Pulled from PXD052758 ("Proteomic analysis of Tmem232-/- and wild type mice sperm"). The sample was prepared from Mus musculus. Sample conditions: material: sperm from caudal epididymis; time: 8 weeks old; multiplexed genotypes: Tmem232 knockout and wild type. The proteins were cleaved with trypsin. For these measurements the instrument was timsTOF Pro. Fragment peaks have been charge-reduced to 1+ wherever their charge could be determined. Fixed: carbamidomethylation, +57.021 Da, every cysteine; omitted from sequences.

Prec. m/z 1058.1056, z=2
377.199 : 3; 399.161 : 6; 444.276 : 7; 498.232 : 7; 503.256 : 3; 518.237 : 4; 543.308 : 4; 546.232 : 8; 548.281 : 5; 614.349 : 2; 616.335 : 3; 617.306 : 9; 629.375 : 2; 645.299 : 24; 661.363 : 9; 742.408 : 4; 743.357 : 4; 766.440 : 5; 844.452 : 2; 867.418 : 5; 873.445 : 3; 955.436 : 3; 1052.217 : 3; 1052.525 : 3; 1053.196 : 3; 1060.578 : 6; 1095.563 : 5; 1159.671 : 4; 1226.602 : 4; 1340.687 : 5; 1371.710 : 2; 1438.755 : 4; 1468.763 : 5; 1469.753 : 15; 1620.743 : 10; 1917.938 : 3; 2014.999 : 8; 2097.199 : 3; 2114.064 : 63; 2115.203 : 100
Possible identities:
  KALETAQTIVEFLNLPISK (strong, 90%)
Mods: none
Explained intensity: 33%
Source protein: Pseudouridine-5'-phosphatase (Pudp, Q9D5U5)
Protein positions: 58-76
Protein's organism: Mus musculus
Order not shown by the fragments: K1-T5, T8-I9, V10-L15, P16-K19
Matched peaks:
444.276	y4
1159.671	y10
543.308	b5
614.349	b6
742.408	b7
2115.203	precursor